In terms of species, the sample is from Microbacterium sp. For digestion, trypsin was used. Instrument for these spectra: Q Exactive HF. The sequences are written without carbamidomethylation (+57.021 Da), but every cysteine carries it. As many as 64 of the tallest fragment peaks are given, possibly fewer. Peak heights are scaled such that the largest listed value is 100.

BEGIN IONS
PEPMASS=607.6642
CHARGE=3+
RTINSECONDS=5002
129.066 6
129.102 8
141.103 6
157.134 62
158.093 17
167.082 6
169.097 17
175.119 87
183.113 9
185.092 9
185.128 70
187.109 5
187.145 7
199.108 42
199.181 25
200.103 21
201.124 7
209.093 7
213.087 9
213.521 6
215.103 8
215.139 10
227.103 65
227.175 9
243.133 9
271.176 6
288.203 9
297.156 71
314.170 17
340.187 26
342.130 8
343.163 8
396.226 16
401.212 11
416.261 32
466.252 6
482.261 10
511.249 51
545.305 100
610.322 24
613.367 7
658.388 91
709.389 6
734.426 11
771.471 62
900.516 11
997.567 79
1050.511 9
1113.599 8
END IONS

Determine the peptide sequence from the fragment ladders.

For precursor m/z 607.6642 and charge 3+: neutral mass 1819.971 Da.

y series, C-terminal end first, starting from the mass of water plus a proton (19.018):
y1 175.119: +156.101 = R
y2 288.203: +113.084 = L/I
y3 416.261: +128.058 = Q
y4 545.305: +129.044 = E
y5 658.388: +113.083 = L/I
y6 771.471: +113.083 = L/I
y7 900.516: +129.045 = E
y8 997.567: +97.051 = P
From the final y ion to the full peptide (MH+): 823.41 = an open gap

Series: b; read from: N-terminus; start: a proton (1.007):
b2 185.128: +184.121 = a gap that fits A + L/I (order open)
b3 314.170: +129.042 = E
b5 482.261: +168.091 = a gap that fits A + P (order open)
b6 610.322: +128.061 = Q
b7 709.389: +99.067 = V
b ion 1050.511: +341.122 = an open gap

b 709.389 plus y 997.567 differs from the neutral mass plus two protons by 115.03 = D

Together the steps give [184.121]E[168.091]QVDPELLEQLR, with each open stretch written as its mass. I and L are not distinguished.

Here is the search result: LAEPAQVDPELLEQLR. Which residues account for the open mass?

184.121 = LA (calculated 184.121)
168.091 = PA (calculated 168.090)
The peptide's calculated mass is 1819.968 Da.

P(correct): 0.99
Assignments: 545.305 -> y4; 658.388 -> y5; 175.119 -> y1; 997.567 -> y8; 297.156 -> int(PAQ); 185.128 -> b2; 227.103 -> int(EP); 771.471 -> y6; 157.134 -> a2; 511.249 -> int(PAQVD); 199.108 -> int(EP-CO); 416.261 -> y3; 340.187 -> int(PEL); 199.181 -> int(LL-CO); 610.322 -> b6; 200.103 -> int(AQ); 314.170 -> b3; 158.093 -> y1-NH3; 169.097 -> int(PA); 396.226 -> int(PAQV); 900.516 -> y7; 215.139 -> int(EL-CO); 482.261 -> b5; 288.203 -> y2; 227.175 -> int(LL); 213.087 -> int(DP); 1050.511 -> b10; 243.133 -> int(EL); 185.092 -> int(DP-CO); 342.130 -> int(DPE); 343.163 -> int(QVD); 215.103 -> int(VD); 209.093 -> int(EP-H2O); 141.103 -> int(PA-CO); 709.389 -> b7; 271.176 -> y2-NH3; 187.109 -> int(VD-CO)